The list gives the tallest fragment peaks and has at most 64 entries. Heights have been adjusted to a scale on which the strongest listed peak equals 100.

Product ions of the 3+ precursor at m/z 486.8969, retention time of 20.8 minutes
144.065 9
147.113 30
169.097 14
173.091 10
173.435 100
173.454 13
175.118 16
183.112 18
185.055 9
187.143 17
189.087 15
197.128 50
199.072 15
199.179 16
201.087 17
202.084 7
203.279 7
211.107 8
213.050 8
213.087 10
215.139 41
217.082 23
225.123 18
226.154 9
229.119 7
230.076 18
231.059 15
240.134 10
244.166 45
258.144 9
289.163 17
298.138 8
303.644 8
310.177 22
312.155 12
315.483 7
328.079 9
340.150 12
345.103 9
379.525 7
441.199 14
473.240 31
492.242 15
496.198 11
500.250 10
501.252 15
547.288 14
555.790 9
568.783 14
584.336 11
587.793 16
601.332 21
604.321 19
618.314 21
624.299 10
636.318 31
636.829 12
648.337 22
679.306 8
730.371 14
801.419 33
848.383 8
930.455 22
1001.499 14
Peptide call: LNDDAEAEKYYK, 99%
Precursor error: +1.0 ppm; Intensity explained: 21%; Backbone bonds with an ion: 8 of 11; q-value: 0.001; From protein: Multiprotein-complex assembly TPR repeat-containing protein (CD630_21230, Q185R2); Location: 510-521; Organism: Clostridioides difficile; Residues the ladder does not order: L1-D4
Marked peaks:
801.419 y6
473.240 y3
147.113 y1
310.177 y2
930.455 y7
601.332 y4
492.242 y8-H2O++
501.252 y8++
730.371 y5
1001.499 y8
345.103 NDD internal
211.107 b2-NH3

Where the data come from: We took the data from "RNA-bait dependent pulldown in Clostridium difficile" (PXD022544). Sample source (organism): Clostridioides difficile 630. Digestion enzyme: trypsin. Fragmentation: HCD; instrument: Orbitrap Fusion.